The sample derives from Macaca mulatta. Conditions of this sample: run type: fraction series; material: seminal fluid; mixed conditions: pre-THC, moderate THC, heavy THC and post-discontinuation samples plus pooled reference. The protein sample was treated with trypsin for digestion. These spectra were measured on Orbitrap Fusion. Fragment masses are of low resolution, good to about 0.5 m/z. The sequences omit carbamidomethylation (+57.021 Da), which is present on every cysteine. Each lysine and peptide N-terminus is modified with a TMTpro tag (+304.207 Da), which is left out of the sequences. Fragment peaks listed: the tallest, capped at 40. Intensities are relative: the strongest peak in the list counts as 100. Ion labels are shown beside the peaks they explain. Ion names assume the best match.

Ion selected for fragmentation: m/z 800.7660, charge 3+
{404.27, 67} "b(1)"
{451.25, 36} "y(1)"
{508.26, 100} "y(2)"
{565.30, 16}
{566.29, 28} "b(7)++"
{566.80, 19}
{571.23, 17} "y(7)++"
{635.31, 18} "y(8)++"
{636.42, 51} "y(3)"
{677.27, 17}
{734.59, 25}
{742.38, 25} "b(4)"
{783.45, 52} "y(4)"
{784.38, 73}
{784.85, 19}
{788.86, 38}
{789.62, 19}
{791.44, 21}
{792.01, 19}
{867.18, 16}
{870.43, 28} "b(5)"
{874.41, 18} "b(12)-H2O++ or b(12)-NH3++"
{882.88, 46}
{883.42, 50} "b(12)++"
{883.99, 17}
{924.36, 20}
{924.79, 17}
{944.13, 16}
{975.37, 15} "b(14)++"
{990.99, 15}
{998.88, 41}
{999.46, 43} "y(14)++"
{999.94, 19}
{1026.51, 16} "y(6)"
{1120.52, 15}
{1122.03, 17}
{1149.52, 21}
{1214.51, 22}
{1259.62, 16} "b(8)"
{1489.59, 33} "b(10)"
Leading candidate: VPLQQNFQDN(deam)QFQGK
Estimated confidence: favoured, 80%
Could also be: VPLQQNFQDNQ(deam)FQGK - outside chance, 15%
Observed mass: 2399.276 Da